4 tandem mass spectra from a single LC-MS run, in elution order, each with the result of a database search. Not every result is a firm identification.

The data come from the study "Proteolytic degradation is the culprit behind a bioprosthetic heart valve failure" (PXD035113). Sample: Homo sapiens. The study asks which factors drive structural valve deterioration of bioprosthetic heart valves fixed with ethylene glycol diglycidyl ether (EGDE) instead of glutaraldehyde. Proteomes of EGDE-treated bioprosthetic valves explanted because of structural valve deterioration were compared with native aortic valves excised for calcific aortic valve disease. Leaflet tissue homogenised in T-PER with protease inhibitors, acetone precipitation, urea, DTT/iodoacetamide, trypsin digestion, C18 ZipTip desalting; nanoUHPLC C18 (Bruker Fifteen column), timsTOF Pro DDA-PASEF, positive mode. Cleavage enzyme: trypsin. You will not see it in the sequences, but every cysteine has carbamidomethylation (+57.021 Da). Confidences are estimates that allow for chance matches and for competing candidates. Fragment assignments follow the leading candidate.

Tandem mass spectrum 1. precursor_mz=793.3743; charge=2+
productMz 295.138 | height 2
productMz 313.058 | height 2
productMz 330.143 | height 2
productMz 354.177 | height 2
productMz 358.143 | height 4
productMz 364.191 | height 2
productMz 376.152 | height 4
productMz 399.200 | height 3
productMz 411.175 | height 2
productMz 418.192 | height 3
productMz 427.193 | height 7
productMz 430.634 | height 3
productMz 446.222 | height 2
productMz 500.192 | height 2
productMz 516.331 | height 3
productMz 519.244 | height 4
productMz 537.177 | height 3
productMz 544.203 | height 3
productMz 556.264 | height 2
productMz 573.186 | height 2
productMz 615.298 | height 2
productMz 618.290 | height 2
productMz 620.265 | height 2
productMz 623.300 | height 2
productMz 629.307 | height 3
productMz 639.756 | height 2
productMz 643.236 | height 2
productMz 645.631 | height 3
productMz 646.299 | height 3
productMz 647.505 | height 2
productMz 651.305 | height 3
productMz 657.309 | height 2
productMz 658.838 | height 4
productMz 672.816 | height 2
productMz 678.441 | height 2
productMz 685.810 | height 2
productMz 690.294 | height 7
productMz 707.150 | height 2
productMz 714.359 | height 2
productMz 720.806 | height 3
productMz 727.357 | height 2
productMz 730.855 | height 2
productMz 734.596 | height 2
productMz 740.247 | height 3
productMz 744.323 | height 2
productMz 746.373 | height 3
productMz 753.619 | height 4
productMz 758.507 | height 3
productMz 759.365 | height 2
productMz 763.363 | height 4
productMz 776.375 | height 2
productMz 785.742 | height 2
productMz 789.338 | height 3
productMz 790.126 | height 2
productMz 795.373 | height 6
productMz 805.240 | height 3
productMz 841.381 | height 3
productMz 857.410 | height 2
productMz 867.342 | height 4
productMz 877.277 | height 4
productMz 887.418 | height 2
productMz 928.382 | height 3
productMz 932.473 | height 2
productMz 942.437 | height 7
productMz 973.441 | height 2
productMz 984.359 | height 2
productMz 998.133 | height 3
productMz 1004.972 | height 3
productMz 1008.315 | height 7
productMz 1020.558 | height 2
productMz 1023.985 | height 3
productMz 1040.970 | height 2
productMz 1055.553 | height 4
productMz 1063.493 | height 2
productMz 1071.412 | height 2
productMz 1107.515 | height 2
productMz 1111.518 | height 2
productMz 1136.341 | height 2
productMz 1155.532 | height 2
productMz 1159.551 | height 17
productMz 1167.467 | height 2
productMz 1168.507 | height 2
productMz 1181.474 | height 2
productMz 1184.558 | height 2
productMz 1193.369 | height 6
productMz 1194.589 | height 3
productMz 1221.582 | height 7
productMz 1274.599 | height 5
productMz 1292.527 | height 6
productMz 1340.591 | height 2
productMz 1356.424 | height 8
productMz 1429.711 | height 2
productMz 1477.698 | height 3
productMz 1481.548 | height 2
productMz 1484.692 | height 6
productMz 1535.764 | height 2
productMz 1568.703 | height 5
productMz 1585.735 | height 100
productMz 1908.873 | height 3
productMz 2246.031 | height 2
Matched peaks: 1159.551: y_10; 1484.692: y_13 +PNN; 427.193: b_4; 1071.412: b_10; 685.810: y_12-NH3(2+); 295.138: b_3-H2O; 867.342: b_8-H2O; 1167.467: b_11-NH3; 399.200: a_4; 1585.735: prec
Call: TPNNPSCNADLINR, probability 0.60

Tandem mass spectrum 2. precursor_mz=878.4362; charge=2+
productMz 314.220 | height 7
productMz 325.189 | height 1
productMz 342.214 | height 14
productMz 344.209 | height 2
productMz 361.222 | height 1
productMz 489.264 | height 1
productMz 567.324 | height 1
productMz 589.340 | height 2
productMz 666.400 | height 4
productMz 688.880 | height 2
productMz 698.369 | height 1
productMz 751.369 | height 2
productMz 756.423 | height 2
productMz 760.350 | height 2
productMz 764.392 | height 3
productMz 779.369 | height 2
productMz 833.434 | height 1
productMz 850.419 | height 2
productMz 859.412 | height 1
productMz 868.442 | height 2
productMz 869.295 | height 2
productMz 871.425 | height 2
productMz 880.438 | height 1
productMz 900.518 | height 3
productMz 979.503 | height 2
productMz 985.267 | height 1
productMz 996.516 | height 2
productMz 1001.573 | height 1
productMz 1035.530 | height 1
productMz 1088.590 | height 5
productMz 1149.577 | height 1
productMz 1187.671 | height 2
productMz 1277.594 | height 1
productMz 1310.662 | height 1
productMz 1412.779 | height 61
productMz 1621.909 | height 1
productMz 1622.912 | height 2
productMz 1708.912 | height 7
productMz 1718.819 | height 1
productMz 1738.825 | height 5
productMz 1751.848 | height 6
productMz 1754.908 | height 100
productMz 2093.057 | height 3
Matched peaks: 996.516: y_8; 1310.662: y_11 +NSL; 760.350: b_7; 979.503: y_8-NH3; 1277.594: b_11-H2O
Call: DDSKNSLYLQMNSLK, probability 0.60

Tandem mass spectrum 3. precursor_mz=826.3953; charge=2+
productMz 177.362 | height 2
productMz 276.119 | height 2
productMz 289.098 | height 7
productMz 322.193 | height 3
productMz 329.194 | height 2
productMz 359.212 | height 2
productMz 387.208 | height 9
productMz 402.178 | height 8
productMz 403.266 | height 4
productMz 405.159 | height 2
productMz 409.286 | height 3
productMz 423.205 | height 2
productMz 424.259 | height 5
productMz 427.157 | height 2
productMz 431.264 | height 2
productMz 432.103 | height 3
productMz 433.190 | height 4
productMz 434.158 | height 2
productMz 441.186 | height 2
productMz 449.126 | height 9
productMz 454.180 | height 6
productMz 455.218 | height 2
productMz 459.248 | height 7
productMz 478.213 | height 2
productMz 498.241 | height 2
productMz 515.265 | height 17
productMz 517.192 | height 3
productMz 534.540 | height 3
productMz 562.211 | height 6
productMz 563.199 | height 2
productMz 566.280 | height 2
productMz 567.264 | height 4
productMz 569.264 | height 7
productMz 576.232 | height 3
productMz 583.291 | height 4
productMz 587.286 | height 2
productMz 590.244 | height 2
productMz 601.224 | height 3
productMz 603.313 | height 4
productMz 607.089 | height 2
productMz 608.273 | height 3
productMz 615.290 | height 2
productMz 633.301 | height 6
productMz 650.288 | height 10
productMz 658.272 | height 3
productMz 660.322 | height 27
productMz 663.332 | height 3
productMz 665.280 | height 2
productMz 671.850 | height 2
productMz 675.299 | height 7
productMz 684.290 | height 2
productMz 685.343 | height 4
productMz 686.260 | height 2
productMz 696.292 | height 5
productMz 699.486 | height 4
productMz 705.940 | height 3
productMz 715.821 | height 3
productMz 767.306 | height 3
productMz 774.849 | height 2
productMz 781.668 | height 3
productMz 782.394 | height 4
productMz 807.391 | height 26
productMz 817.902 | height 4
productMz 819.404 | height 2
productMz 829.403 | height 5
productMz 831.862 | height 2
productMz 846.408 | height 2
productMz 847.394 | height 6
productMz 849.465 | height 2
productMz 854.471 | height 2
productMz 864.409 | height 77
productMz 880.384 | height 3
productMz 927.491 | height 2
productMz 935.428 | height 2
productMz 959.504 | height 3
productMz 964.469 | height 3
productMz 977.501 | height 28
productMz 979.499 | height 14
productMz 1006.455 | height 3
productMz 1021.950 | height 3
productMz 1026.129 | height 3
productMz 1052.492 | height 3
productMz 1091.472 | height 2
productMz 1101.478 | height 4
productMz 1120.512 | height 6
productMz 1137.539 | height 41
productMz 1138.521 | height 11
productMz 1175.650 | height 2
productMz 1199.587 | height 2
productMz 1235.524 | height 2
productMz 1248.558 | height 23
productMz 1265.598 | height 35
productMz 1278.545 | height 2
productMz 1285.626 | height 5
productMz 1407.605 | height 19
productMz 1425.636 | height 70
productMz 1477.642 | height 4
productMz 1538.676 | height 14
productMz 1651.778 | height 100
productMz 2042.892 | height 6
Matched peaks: 322.193: y_2 +FR; 459.248: y_3 +H; 660.322: y_6 +GSG; 807.391: y_7 +F; 864.409: y_8 +G; 977.501: y_9 +L; 1137.539: y_10 +C; 569.264: y_10(2+); 1265.598: y_11 +Q; 633.301: y_11(2+); 1425.636: y_12 +C; 1538.676: y_13 +L; 387.208: b_3 +LLC; 515.265: b_4 +Q; 675.299: b_5 +C; 1477.642: b_13; 846.408: y_8-H2O; 847.394: y_8-NH3; 1120.512: y_10-NH3; 1248.558: y_11-NH3; 1407.605: y_12-H2O; 498.241: b_4-NH3; 658.272: b_5-NH3; 359.212: a_3; 289.098: internal CQ; 449.126: internal CQC; 478.213: internal CLGF; 562.211: internal LCQC
Call: LLCQCLGFGSGHFR, probability 0.99
PTMs: only the fixed ones; Molecular formula: C72H110N22O19S2; Precursor error: +0.1 ppm; Protein: Fibronectin (FN1, P02751)

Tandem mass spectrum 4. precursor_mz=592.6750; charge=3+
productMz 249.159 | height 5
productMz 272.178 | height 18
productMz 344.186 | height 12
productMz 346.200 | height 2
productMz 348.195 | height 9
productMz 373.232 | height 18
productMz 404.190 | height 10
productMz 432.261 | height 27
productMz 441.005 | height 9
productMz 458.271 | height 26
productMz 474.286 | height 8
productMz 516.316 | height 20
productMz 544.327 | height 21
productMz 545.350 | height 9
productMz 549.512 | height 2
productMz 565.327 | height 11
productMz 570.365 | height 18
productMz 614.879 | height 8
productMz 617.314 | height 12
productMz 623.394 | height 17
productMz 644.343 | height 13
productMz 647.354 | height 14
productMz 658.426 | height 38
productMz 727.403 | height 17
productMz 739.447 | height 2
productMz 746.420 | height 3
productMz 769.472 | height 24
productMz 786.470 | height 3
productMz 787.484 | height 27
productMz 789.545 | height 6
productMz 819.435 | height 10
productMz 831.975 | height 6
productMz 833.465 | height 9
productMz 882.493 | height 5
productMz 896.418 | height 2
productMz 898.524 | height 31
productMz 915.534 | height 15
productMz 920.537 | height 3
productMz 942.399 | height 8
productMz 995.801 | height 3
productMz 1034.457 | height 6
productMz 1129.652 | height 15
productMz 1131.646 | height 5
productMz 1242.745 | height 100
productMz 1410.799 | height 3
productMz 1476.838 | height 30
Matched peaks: 432.261: y_3 +EKR; 545.350: y_4 +L; 658.426: y_5 +L; 786.470: y_6 +Q; 915.534: y_7 +E; 458.271: y_7(2+); 1129.652: y_9 +TI; 565.327: y_9(2+); 1242.745: y_10 +L; 1476.838: y_12 +AY; 831.975: y_13(2+) +W; 647.354: b_5; 769.472: y_6-NH3; 272.178: a_2; 348.195: internal AYL
Call: LWAYLTIEQLLEKR, probability 0.99
PTMs: none; Molecular formula: C84H134N20O22; Precursor error: +2.8 ppm; Protein: Inter-alpha-trypsin inhibitor heavy chain H3 (ITIH3, Q06033)